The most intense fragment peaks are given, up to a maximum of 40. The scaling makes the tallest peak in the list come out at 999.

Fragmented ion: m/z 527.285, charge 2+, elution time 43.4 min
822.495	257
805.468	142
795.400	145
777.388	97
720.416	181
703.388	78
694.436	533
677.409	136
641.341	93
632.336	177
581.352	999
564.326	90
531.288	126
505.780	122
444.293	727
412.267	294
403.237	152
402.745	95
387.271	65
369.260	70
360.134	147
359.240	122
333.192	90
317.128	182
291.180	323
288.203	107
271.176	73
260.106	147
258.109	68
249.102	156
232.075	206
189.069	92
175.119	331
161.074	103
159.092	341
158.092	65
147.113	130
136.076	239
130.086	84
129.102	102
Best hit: [Carbamyl]-GMQLHGVLR
P(correct): 99%
PTMs: carbamylation on the N-terminus
Molecular formula: C44H76N16O12S
Theoretical neutral mass: 1052.5549 Da
Explained intensity: 59%
Backbone bonds with an ion: 7 of 8
Protein match: Extended synaptotagmin-1 (ESYT1, Q9BSJ8)
Protein positions: 236-244
Organism: Homo sapiens
Residues the ladder does not order: G1-M2
Peak labels: 158.092: y1-NH3; 175.119: y1; 232.075: b2; 260.106: int. MQ; 271.176: y2-NH3; 288.203: y2; 291.180: y5 2+; 360.134: b3; 369.260: y3-H2O; 387.271: y3; 403.237: y7-NH3 2+; 444.293: y4; 564.326: y5-NH3; 581.352: y5; 677.409: y6-NH3; 694.436: y6; 805.468: y7-NH3; 822.495: y7

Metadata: Source species: Homo sapiens. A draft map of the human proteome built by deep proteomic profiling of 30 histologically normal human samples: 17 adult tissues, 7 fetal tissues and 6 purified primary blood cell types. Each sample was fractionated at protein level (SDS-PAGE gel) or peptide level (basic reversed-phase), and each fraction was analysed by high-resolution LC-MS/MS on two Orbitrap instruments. Conditions of this sample: clinical group: histologically normal; time: adult; material: CD4+ T cells; extract: basic reversed-phase peptide fractionation; method: basic reversed-phase fractionation, LTQ Orbitrap Elite; fraction: 12. Enzymatic digestion was performed using trypsin. Fragmentation = HCD.